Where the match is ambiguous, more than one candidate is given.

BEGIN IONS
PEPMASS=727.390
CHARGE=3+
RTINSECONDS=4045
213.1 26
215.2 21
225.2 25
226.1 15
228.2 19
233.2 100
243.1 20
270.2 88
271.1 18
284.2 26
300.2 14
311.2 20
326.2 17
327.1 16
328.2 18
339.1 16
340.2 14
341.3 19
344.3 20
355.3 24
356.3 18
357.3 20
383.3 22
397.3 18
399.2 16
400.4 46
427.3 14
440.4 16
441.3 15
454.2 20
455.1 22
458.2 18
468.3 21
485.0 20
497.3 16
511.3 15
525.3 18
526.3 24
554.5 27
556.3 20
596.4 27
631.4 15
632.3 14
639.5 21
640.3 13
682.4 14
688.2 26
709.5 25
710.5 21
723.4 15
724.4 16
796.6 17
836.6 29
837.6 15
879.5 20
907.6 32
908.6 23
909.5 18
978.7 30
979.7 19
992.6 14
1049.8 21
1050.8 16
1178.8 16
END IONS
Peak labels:
| m/z | ion |
|---|---|
| 233.2 | y2+ |
| 270.2 | b3+ |
| 383.3 | b4+ |
| 440.4 | b5+ |
| 497.3 | b6+ |
| 554.5 | b7+ |
| 836.6 | b11+ |
| 907.6 | b12+ |
| 978.7 | b13+ |
| 1049.8 | b14+ |
| 525.3 | b14++ |
| 1178.8 | b15+ |
| 796.6 | b19++ |
| 344.3 | y3-H2O+ |
| 688.2 | b17-H2O++ |
| 837.6 | b11+ isotope |
| 908.6 | b12+ isotope |
| 979.7 | b13+ isotope |
| 1050.8 | b14+ isotope |
Possible sequences:
* VAVIGGGPAGGAAAETLAQGGIETI [medium, 75%]
Precursor neutral mass: 2179.148 Da

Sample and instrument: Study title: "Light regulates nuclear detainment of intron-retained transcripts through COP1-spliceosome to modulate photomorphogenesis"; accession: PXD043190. Sample source (organism): Arabidopsis thaliana. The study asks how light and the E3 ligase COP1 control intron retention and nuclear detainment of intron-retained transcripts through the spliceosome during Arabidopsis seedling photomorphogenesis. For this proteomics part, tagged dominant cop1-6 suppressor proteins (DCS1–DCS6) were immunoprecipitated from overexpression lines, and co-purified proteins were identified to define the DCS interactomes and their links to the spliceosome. Experimental condition: genotype: DCS4 overexpression (Flag tag); treatment: immunoprecipitation bait DCS4 (Flag tag). Enzymatic digestion was performed using trypsin. Fragmentation was carried out by HCD, with Orbitrap Fusion as the instrument. The fragment scans are low resolution (about ±0.5 m/z).